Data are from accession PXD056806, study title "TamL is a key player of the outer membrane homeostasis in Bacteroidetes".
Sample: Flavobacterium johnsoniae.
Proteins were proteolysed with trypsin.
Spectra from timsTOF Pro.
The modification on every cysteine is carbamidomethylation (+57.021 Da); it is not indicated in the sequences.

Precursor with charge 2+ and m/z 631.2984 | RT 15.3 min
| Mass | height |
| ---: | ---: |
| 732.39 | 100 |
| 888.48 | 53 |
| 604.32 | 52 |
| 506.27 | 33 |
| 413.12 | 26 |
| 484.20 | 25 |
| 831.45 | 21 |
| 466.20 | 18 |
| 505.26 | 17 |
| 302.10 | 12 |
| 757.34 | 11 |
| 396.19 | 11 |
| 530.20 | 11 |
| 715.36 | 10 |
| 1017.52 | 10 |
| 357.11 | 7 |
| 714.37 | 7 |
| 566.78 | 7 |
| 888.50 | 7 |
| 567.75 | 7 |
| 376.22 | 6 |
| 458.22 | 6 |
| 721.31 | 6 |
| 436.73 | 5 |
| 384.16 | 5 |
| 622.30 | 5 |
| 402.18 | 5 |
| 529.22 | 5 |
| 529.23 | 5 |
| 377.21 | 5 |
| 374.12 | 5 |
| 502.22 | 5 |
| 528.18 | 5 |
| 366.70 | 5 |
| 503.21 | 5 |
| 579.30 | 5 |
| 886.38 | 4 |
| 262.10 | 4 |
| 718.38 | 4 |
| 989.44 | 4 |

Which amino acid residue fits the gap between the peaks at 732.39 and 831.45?
Spacing 99.06 -> valine (V), residue mass 99.07.

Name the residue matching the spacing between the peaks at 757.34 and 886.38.
For a gap of 129.04, the match is glutamate (E), with residue mass 129.04.

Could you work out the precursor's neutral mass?
Evaluating 2 × (m/z − 1.00728) gives 1260.582 Da.

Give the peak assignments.
y4 376.22
y5 +E 505.26
y6 +V 604.32
y7 +Q 732.39
y7++ 366.70
y8 +V 831.45
y9 +G 888.48
y10 +E 1017.52
y11++ +D 566.78
b3 +EDE 374.12
b5 +GV 530.20
b7 +QV 757.34
b8 +E 886.38
y7-H2O 714.37
y7-NH3 715.36
b4-H2O 413.12
precursor-H2O++ 622.30
internal DEG 302.10
internal QVET 458.22

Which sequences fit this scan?
EDEGVQVETGAK (secure, 99%)

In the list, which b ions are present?
b3, b5, b7 and b8.

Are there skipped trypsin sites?
Zero missed sites.

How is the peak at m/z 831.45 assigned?
The peak at m/z 831.45 comes from y8, that is, the last 8 residues (VQVETGAK), charge 1+.